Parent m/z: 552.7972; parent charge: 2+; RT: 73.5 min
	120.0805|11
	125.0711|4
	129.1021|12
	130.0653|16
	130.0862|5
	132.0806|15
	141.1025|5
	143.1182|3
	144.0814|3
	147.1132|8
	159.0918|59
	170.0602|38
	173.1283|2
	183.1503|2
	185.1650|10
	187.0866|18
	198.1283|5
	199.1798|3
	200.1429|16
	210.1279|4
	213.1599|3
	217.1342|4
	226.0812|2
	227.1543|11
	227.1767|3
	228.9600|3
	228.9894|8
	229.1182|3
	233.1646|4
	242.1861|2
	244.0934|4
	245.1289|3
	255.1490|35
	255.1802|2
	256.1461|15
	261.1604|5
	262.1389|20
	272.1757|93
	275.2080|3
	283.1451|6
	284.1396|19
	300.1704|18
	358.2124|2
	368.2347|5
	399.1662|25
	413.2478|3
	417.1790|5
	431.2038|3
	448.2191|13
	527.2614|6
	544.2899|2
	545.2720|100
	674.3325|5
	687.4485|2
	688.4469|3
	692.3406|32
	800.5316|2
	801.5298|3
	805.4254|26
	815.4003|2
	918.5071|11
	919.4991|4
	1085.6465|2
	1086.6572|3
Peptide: WIIFPWDK
Match probability: 99%
Mods: none; Formula: C58H77N11O11; Calculated monoisotopic mass: 1103.5804 Da; Error: -0.5 ppm; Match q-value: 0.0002; Order not fixed by the main ion series: none
Assigned peaks: Imm-F at 120.0805 | y1-H2O at 129.1021 | y1-NH3 at 130.0862 | y1 at 147.1132 | Imm-W at 159.0918 | int. II-CO at 199.1798 | int. FP-CO at 217.1342 | int. II at 227.1767 | int. IF-CO at 233.1646 | int. FP at 245.1289 | int. PW-CO at 256.1461 | int. IF at 261.1604 | y2 at 262.1389 | a2 at 272.1757 | int. PW at 284.1396 | b2 at 300.1704 | int. IFP at 358.2124 | int. PWD at 399.1662 | y3 at 448.2191 | y4-H2O at 527.2614 | prec-NH3++ at 544.2899 | y4 at 545.2720 | y5-H2O at 674.3325 | y5 at 692.3406 | y6 at 805.4254 | y7 at 918.5071

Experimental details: Sample details: organism: Metallosphaera javensis and Candidatus Micrarchaeota ARM-1; material: whole cells; treatment: co-culture with symbiont ARM-1. Enzymatic digestion was performed using trypsin. Tandem mass spectra were obtained on Orbitrap Exploris 480 by means of HCD fragmentation.